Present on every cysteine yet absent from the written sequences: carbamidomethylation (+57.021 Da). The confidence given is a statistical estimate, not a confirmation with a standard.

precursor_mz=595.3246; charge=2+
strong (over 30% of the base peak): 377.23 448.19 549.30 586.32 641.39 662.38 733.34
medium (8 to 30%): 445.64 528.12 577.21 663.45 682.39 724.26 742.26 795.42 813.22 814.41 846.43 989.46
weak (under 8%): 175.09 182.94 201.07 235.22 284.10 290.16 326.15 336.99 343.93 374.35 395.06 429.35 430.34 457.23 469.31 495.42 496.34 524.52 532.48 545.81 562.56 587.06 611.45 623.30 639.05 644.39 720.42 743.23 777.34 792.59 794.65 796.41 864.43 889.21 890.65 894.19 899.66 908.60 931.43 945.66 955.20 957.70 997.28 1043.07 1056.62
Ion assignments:
175.09,y1
182.94,b2-18
201.07,b2
290.16,y2
326.15,b3-18
377.23,y3
429.35,a4
448.19,y4
457.23,b4
495.42,y9^2+
528.12,b5
545.81,y10^2+
549.30,y5
586.32,parent-18^2+
623.30,b6-18
641.39,b6
644.39,y6-18
662.38,y6
663.45,y6 M+1
724.26,b7-18
733.34,y7
742.26,b7
743.23,b7 M+1
795.42,b8-18
796.41,b8-18 M+1
813.22,b8
814.41,b8 M+1
846.43,y8
989.46,y9
Shortlist: {"VTE(me)LALTASDR": 0.90}
Error: -0.3 ppm
Bonds covered: 10 of 10
Protein match: DNA-dependent protein kinase catalytic subunit (PRKDC, P78527)
Residues: 914-924
Species: Homo sapiens
Order not fixed by the main ion series: none

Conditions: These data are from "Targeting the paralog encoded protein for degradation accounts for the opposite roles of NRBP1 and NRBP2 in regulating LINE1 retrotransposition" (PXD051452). Organism: Homo sapiens. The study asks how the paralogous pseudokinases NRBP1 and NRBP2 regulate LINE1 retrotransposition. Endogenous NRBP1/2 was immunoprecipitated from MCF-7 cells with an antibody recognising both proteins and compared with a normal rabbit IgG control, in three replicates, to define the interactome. Sample details: strain: MCF-7; material: cells; extract: immunoprecipitate, in-gel trypsin digest. Protease for the digest: trypsin. Fragment masses are of low resolution, good to about 0.5 m/z.